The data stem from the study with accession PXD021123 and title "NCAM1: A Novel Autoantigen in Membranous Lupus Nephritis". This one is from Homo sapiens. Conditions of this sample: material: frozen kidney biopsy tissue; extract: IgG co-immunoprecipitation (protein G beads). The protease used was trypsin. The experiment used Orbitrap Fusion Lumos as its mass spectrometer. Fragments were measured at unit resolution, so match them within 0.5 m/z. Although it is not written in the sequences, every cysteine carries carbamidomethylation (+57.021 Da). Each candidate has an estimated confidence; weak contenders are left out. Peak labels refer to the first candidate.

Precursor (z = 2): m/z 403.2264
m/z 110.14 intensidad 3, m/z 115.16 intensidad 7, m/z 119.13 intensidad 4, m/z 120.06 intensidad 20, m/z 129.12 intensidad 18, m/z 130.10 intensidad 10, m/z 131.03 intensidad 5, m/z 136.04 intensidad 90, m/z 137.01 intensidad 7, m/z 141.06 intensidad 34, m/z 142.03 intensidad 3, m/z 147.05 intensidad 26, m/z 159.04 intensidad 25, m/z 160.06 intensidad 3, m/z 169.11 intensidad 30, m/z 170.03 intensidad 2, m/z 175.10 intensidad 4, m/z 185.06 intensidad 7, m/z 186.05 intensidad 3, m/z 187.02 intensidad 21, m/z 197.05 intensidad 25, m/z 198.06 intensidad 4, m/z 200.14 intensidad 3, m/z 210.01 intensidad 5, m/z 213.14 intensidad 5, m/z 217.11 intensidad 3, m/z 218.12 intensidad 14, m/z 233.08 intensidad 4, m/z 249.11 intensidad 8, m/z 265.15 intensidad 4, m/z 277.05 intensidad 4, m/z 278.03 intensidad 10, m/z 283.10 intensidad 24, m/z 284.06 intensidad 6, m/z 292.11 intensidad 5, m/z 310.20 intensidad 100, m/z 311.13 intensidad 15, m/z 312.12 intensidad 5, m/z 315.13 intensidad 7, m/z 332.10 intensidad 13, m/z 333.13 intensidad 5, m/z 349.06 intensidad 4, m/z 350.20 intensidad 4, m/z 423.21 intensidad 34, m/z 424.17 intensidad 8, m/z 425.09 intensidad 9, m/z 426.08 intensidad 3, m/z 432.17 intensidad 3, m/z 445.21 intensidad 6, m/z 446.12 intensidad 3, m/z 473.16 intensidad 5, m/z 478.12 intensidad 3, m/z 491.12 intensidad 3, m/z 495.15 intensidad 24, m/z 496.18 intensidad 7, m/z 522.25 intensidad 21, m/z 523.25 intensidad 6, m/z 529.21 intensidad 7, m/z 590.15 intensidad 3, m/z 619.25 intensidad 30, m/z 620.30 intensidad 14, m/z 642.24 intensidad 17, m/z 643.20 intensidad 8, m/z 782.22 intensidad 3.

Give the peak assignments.
y1+ 147.05 | y2+ 310.20 | y3+ 423.21 | y4+ 522.25 | y5+ 619.25 | b2+ 187.02 | y1-H2O+ 129.12 | y2-H2O+ 292.11 | b2-H2O+ 169.11 | a2+ 159.04 | immonium Y 136.04 | y3+ isotope 424.17 | y4+ isotope 523.25 | y5+ isotope 620.30

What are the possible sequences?
#1 ADPVLYK | 0.99

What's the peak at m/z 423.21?
The signal at m/z 423.21 corresponds to y3+, namely the last 3 residues (LYK), charge 1+.

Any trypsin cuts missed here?
Zero.